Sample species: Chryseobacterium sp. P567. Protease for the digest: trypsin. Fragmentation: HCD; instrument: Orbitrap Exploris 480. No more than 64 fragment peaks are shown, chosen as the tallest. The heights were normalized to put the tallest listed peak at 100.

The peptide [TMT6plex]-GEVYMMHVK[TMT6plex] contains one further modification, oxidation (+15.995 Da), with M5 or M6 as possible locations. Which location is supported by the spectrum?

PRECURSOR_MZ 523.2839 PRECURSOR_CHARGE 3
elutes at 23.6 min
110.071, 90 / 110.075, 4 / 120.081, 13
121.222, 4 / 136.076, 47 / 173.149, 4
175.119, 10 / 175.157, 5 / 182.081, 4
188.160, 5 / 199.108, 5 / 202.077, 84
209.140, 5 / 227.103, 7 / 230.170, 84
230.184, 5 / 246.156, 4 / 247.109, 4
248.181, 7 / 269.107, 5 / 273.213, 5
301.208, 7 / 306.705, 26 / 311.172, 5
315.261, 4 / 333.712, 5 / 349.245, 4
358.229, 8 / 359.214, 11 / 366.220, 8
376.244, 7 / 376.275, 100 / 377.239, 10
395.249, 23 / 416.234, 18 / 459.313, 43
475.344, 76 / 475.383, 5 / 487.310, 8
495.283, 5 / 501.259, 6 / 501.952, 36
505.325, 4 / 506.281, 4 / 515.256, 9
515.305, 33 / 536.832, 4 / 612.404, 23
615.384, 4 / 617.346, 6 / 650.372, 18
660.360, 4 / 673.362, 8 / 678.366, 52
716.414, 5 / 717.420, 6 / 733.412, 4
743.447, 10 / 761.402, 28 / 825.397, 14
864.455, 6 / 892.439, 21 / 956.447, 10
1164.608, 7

The modification is placed on M5, which gives [TMT6plex]-GEVYM[Oxidation]MHVK[TMT6plex]. Modification at M5 explains y4+ at 743.447 and b5+ at 825.397; modification at M6 does not.

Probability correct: 98%
Annotation:
376.275	y1+
475.344	y2+
612.404	y3+
306.705	y3++
743.447	y4+
416.234	b2+
515.305	b3+
678.366	b4+
825.397	b5+
956.447	b6+
660.360	b4-H2O+
761.402	b5-CH4SO+
892.439	b6-CH4SO+
487.310	a3+
650.372	a4+
501.952	precursor-CH4SO+++
269.107	internal MH
110.071	immonium H
136.076	immonium Y
230.170	tag ion